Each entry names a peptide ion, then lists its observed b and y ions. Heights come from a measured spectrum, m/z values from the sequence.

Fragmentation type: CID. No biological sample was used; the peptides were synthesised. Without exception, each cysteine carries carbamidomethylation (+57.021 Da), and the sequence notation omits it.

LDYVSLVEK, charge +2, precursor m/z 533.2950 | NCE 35
229.12 360 b2
276.16 130 y2
288.17 10 y5++
375.22 100 y3
392.18 210 b3
419.24 120 y7++
476.75 60 y8++
488.31 140 y4
491.25 240 b4
575.34 749 y5
578.28 10 b5
674.41 450 y6
691.37 90 b6
790.43 80 b7
837.47 999 y7
919.48 40 b8
952.50 100 y8

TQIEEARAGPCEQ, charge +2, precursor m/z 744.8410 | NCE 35
230.11 110 b2
276.12 20 y2
343.20 110 b3
436.15 30 y3
444.70 60 y8++
472.24 80 b4
527.27 10 b10++
533.20 799 y4
573.75 30 y10++
590.22 480 y5
601.28 100 b5
607.29 40 b11++
630.29 240 y11++
661.26 490 y6
672.32 679 b6
694.32 20 y12++
817.36 440 y7
828.42 659 b7
888.40 330 y8
899.46 609 b8
956.48 999 b9
1017.44 280 y9
1053.53 30 b10
1146.48 390 y10
1213.56 120 b11
1259.57 410 y11
1342.61 140 b12

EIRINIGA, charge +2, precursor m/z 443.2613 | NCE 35
147.08 387 y2
243.13 37 b2
260.16 125 y3
313.68 25 b5++
322.20 25 y6++
370.23 87 b6++
374.20 25 y4
378.74 25 y7++
399.24 999 b3
487.29 37 y5
512.32 25 b4
626.36 100 b5
643.39 100 y6
739.45 337 b6
796.47 50 b7